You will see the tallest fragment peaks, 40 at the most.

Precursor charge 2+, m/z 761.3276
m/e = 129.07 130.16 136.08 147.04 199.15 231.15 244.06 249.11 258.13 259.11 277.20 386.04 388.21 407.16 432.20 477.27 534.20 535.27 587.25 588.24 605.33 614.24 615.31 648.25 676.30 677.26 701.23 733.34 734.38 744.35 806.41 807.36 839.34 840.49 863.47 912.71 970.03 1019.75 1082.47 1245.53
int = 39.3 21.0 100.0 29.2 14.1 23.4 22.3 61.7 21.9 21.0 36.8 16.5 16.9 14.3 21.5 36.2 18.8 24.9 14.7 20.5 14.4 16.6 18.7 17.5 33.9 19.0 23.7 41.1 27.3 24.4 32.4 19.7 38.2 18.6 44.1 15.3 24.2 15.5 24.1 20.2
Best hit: EFYDQYAQSQDK
Conf.: confident, 99%
Lower-ranked matches: none
Modifications: none | Formula: C67H92N16O25 | Theoretical neutral mass: 1520.6420 Da | Backbone bonds with an ion: 7 of 11
Ion assignments: y1-H2O 129.07; imm Y 136.08; y1 147.04; y2-H2O 244.06; a2 249.11; b2 277.20; y4 477.27; y5-H2O 587.25; y5-NH3 588.24; y5 605.33; y10-H2O 2+ 614.24; y6 676.30; y6 M+1 677.26; y7 839.34; y7 M+1 840.49; y9 1082.47; y10 1245.53

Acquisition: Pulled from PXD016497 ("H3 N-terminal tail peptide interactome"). Biological source: Xenopus laevis. Sample conditions: material: egg extract; extract: biotinylated H3.3 N-terminal tail peptide pull-down, streptavidin beads. The peptides come from proteins digested with trypsin. Recorded with HCD fragmentation (instrument: Orbitrap Fusion). MS2 resolution: low (0.5 m/z tolerance).